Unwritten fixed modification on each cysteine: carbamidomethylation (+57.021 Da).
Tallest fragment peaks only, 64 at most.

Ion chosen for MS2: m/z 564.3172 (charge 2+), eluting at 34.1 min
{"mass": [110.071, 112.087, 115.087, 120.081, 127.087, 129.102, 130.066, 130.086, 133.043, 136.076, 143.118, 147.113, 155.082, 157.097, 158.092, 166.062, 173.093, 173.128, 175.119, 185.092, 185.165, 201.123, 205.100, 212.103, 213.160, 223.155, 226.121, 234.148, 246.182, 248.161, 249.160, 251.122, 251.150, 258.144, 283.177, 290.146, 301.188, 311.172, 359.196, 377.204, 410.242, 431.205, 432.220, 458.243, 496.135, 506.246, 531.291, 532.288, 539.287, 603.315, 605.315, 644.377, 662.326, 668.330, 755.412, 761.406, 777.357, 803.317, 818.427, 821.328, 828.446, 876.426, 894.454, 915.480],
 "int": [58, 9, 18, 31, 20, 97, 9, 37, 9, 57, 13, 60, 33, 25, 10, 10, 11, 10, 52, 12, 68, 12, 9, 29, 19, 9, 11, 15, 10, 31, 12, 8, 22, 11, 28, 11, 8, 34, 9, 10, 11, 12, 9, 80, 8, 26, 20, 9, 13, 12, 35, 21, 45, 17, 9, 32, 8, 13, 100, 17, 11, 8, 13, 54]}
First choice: LVPGGVVEETK (99%)
Mods: none
Molecular formula: C50H86N12O17
Calculated mass: 1126.6234 Da
Mass error: -3.1 ppm
Share of listed intensity explained: 49%
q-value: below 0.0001
Precursor neutral mass: 1126.620 Da
Peak annotations:
- y1, 147.113
- y2, 248.161
- y3, 377.204
- y4, 506.246
- y5, 605.315
- y7, 761.406
- y8, 818.427
- y9, 915.480
- y9++, 458.243
- b2, 213.160
- y1-H2O, 129.102
- y1-NH3, 130.086
- y3-H2O, 359.196
- a2, 185.165
- int(PGG), 212.103
- int(VPGG), 311.172
- int(PGGVV), 410.242
- int(PGGVVE), 539.287
Likely interfering peptide: EYRPCDPQLVQER, charge 3, m/z 563.94; its peaks: y1 175.119, y3 432.220, y4 531.291, y5 644.377, b6 821.328

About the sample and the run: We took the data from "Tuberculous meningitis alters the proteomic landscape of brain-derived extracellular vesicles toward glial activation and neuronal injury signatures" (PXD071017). Sample source (organism): Oryctolagus cuniculus. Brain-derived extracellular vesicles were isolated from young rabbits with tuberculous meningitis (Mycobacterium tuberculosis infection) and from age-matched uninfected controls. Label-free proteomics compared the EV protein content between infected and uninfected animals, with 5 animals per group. Protease for the digest: trypsin. Acquisition was done on Orbitrap Exploris 240.